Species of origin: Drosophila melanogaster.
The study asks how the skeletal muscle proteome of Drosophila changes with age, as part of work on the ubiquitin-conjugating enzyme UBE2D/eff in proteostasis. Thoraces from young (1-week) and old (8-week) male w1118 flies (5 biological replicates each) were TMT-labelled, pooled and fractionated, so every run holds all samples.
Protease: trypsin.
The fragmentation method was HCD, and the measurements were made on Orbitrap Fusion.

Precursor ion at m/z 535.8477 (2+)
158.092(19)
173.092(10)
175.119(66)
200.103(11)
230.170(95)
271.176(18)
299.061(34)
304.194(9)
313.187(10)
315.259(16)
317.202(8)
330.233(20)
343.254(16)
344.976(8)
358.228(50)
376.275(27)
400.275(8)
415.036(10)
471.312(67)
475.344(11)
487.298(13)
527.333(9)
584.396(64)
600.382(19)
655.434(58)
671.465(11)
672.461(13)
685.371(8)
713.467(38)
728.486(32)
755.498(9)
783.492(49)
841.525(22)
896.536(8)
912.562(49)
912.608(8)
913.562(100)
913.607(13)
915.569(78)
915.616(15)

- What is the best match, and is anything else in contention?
  (+229.16)-QLIAQLR
Confidence: 99%
Could also be: none close

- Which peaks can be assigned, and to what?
  y1 175.119, y4 487.298, y5 600.382, y6 713.467, b1 358.228, b2 471.312, b3 584.396, b4 655.434, b5 783.492, y1-NH3 158.092, y2-NH3 271.176, a1 330.233, a5 755.498, precursor-NH3^2+ 527.333, int AQ 200.103, int IAQ 313.187, tag ion 230.170